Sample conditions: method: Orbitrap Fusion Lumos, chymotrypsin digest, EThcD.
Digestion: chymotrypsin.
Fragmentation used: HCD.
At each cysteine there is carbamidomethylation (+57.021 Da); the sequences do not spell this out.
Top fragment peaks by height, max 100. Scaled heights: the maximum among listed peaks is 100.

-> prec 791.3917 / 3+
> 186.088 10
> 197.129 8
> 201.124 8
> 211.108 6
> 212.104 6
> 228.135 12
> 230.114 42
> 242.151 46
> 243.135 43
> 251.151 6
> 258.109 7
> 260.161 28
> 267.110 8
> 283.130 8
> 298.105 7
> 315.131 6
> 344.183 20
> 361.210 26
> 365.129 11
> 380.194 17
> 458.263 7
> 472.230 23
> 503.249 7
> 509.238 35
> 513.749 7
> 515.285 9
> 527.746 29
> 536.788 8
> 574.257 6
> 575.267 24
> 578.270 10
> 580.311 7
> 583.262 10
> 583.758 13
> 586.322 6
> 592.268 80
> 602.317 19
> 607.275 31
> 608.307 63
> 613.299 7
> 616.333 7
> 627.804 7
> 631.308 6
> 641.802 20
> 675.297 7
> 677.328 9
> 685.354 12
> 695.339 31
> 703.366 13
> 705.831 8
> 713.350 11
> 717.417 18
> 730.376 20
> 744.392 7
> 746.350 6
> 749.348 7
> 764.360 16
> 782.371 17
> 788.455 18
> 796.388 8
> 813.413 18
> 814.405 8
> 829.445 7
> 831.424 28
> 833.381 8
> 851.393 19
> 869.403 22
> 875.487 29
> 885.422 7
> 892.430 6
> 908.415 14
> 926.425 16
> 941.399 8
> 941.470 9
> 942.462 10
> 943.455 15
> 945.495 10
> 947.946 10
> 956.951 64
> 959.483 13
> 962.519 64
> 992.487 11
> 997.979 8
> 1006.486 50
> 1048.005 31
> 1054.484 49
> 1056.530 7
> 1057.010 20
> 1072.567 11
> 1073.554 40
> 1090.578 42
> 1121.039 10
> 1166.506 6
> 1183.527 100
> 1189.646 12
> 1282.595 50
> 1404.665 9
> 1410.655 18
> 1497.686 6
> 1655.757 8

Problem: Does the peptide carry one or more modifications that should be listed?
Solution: None.

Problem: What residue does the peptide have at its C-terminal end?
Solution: Residue: leucine or isoleucine (L/I).

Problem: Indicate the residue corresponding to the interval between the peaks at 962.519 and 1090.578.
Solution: Gap 128.059: glutamine (Q), residue mass 128.059.

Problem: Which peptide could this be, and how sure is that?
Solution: IEHEVSSSGQEVQSSAKEVTQL
Estimated probability: 0.99

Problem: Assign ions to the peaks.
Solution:
260.161,y2
361.210,y3
717.417,y6
788.455,y7
875.487,y8
962.519,y9
1090.578,y10
1189.646,y11
243.135,b2
380.194,b3
509.238,b4
608.307,b5
695.339,b6
782.371,b7
869.403,b8
926.425,b9
1054.484,b10
527.746,b10(2+)
1183.527,b11
592.268,b11(2+)
1282.595,b12
641.802,b12(2+)
1410.655,b13
705.831,b13(2+)
1497.686,b14
749.348,b14(2+)
1655.757,b16
892.430,b17(2+)
956.951,b18(2+)
1006.486,b19(2+)
1057.010,b20(2+)
1121.039,b21(2+)
242.151,y2-H2O
344.183,y3-NH3
945.495,y9-NH3
1072.567,y10-H2O
1073.554,y10-NH3
536.788,y10-H2O(2+)
586.322,y11-H2O(2+)
677.328,b6-H2O
764.360,b7-H2O
851.393,b8-H2O
908.415,b9-H2O
1166.506,b11-NH3
583.262,b11-H2O(2+)
583.758,b11-NH3(2+)
947.946,b18-H2O(2+)
997.979,b19-NH3(2+)
1048.005,b20-H2O(2+)
580.311,a5
186.088,internal-GQ
201.124,internal-VT
212.104,internal-TQ-H2O
228.135,internal-VQ
230.114,internal-TQ
258.109,internal-QE
267.110,internal-EH
315.131,internal-GQE
458.263,internal-KEVT